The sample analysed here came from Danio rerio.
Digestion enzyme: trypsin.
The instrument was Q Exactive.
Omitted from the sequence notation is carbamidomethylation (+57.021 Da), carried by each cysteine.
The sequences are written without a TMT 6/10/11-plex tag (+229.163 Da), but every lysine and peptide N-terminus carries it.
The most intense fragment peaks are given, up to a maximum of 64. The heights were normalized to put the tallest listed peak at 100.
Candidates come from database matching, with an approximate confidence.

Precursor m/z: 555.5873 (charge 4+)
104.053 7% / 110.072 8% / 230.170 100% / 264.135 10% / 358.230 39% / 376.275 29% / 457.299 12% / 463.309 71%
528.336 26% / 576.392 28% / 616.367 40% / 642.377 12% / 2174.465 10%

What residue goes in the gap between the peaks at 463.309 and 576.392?
It works out to 113.083, which fits leucine or isoleucine (L/I) (residue mass 113.084).

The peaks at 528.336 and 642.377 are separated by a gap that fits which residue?
The residue matching the gap of 114.041 is asparagine (N), residue mass 114.043.

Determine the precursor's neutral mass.
2218.320 Da = 4 × (m/z − 1.00728).

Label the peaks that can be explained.
376.275 → y1
463.309 → y2
576.392 → y3
358.230 → b1
457.299 → b2
528.336 → b3
642.377 → b4
616.367 → b7(2+)
104.053 → immonium M
230.170 → whole tag

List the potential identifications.
QVANMTKPTTIISK 99%

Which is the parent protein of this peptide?
Fatty acid-binding protein 3, muscle and heart (fabp3, Q8UVG7), residues 32 to 45.

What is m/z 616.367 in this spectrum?
The signal at m/z 616.367 is annotated b7(2+): the first 7 residues (QVANMTK), charge 2+.

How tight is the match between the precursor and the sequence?
Theoretical m/z = 555.5905, thus error = -5.7 ppm.

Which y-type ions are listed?
y1, y2 and y3.